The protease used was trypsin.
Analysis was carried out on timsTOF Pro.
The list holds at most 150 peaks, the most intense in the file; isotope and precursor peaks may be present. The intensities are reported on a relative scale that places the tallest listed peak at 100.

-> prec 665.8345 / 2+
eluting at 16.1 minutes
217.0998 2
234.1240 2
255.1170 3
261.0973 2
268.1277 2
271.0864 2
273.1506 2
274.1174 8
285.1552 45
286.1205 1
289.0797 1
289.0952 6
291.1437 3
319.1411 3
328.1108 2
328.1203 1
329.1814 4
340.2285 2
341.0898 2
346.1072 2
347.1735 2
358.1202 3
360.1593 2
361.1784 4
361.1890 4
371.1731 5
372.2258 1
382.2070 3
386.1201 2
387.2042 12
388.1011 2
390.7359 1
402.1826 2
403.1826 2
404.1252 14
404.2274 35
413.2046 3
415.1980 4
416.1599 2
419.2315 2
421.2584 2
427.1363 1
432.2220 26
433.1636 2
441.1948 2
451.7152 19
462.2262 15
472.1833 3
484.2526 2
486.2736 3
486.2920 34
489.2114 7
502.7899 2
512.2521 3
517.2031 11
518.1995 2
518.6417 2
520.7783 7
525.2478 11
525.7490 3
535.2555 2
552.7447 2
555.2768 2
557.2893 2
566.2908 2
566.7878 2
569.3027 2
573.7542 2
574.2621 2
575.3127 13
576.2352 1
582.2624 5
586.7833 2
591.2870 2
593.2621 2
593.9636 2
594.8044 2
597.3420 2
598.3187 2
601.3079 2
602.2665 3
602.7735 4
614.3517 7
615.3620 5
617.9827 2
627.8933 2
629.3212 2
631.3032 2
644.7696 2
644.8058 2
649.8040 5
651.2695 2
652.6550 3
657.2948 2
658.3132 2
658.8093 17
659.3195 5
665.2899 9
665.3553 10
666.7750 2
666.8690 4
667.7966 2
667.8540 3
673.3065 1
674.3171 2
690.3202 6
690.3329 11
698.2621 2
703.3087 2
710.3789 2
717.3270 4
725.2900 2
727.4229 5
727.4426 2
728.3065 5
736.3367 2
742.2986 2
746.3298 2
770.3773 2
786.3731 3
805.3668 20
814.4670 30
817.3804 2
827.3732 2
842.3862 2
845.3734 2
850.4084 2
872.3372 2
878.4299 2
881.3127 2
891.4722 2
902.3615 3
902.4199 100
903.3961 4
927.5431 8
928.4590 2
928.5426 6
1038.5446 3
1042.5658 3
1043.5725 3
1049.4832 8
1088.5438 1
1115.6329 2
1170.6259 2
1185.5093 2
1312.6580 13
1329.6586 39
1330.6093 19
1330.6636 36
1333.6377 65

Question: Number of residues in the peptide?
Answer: 12 residues.

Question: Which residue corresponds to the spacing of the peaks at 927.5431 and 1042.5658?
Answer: Observed difference: 115.0227. Matching residue: aspartate (D). Residue mass: 115.0269.

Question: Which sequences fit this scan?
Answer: C(+57.02)GADISLQPELK
ID confidence: confident

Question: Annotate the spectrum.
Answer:
261.0973  a3
271.0864  b3-H2O
289.0952  b3
386.1201  b4-H2O
404.1252  b4
486.2920  y4
489.2114  a5
517.2031  b5
614.3517  y5
717.3270  b7
727.4426  y6
814.4670  y7
827.3732  b8-H2O
845.3734  b8
927.5431  y8
928.5426  y8 M+1
1042.5658  y9
1043.5725  y9 M+1
1170.6259  y11
1330.6636  p